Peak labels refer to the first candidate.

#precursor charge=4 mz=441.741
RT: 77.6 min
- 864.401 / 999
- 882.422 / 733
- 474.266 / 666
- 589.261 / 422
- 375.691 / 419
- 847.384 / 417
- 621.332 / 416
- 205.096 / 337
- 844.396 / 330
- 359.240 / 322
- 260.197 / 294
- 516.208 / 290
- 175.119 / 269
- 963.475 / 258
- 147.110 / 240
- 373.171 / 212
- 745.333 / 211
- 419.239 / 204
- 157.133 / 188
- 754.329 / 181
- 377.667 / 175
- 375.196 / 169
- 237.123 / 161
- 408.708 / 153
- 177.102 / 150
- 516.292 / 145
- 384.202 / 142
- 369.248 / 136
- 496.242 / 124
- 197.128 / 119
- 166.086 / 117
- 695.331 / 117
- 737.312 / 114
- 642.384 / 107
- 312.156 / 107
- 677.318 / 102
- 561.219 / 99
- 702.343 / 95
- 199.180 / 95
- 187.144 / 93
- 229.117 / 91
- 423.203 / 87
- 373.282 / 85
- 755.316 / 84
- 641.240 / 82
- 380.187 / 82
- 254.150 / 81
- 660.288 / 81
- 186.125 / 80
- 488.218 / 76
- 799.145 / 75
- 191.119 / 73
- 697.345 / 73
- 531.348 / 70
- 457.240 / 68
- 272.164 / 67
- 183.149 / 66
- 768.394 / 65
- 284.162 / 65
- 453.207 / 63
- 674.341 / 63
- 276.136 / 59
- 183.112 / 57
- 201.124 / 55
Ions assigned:
- 844.396: b7
- 260.197: y2
- 147.110: y1
- 373.171: b6++
- 745.333: b6
- 496.242: b8++
- 642.384: y6-H2O
- 187.144: y3++
- 373.282: y3
- 531.348: y5
- 453.207: b4-H2O
ID: [+57.0215]-ALNDHHVFLEGTILK (prob. 40%); or ALNDHH[+57.0215]VFLEGTILK (prob. 15%); or ALNDH[+57.0215]HVFLEGTILK (prob. 15%)
Observed mass: 1762.935 Da

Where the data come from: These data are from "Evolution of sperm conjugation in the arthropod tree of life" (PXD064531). Sample conditions: organism: Cuerna striata; material: spermatostyles (pooled from several males); extract: SDS-PAGE gel slice, in-gel tryptic digest; fraction: gel slice 2. The enzyme used for digestion was trypsin. Spectrometer: Orbitrap Fusion Lumos.